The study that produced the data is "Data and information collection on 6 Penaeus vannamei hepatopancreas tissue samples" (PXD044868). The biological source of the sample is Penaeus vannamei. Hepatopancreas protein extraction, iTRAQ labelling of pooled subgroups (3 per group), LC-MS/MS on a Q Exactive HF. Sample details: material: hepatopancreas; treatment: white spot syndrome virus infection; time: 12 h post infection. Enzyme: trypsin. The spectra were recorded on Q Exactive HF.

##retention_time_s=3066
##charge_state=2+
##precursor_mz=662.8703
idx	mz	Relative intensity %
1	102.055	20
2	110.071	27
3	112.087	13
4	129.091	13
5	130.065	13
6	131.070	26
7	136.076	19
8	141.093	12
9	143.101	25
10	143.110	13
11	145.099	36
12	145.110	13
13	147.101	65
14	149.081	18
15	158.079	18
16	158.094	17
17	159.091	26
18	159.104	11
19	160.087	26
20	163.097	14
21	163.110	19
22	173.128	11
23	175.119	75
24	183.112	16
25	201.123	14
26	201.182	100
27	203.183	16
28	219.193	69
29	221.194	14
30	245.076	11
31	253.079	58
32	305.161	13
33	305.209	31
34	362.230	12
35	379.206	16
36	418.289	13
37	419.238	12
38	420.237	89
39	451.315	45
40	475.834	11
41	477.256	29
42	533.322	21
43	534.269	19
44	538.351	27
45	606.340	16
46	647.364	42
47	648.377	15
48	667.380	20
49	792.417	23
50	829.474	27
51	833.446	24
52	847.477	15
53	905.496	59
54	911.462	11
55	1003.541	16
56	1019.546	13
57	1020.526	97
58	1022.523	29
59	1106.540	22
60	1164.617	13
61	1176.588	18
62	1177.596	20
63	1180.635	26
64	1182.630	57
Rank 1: (+304.21)-DLWNLGFR
Probability: 99%
Other contenders: none close
Bond coverage: 7 of 7
From protein: Protein SMG7 (C7M84_000581, A0A423TW93)
Position in protein: 60-67
Species: Penaeus vannamei
Precursor neutral mass: 1323.726 Da
Order not shown by the fragments: none
Annotated peaks: 112.09 is imm R-NH3 | 158.09 is y(1)-NH3 | 159.09 is imm W | 175.12 is y(1) | 305.16 is y(2)-NH3 | 379.21 is y(3) | 420.24 is b(1) | 533.32 is b(2) | 606.34 is y(5) | 792.42 is y(6) | 833.45 is b(4) | 905.50 is y(7) | 1003.54 is b(6)